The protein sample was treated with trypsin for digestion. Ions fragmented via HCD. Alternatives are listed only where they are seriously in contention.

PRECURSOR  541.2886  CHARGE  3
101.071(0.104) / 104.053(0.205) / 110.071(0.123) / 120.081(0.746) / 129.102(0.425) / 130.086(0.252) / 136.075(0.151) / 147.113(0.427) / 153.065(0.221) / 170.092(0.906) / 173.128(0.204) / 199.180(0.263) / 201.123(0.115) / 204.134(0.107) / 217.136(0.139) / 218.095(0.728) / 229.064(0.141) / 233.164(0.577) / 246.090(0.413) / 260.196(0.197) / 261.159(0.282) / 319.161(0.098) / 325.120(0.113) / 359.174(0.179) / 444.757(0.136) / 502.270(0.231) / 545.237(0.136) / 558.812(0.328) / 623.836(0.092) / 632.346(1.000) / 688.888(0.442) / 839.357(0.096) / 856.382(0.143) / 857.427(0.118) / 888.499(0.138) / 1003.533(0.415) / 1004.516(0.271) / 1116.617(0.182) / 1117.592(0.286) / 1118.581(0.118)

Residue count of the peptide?
Its length is 13 residues.

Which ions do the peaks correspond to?
147.113 y1 +K; 260.196 y2 +L; 888.499 y7; 444.757 y7^2+; 1003.533 y8 +D; 502.270 y8^2+; 1116.617 y9 +I; 558.812 y9^2+; 632.346 y10^2+ +F; 688.888 y11^2+ +I; 246.090 b2 +NM; 359.174 b3 +I; 129.102 y1-H2O; 130.086 y1-NH3; 623.836 y10-NH3^2+; 229.064 b2-NH3; 218.095 a2; 233.164 int IF-CO; 261.159 int IF; 101.071 immonium Q; 104.053 immonium M; 120.081 immonium F

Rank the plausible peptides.
NMIFIDQNRVMLK [almost certain, 99%]

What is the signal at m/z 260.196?
m/z 260.196 is labelled y2, which refers to the last 2 residues (LK), charge 1+.

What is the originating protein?
Translation factor GUF1, mitochondrial (GUF1, Q8N442), residues 501 to 513.

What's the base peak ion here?
The signal at m/z 632.346 corresponds to y10^2+, namely the last 10 residues (FIDQNRVMLK), charge 2+.

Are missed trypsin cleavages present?
Yes, 1; the enzyme did not cut after R9.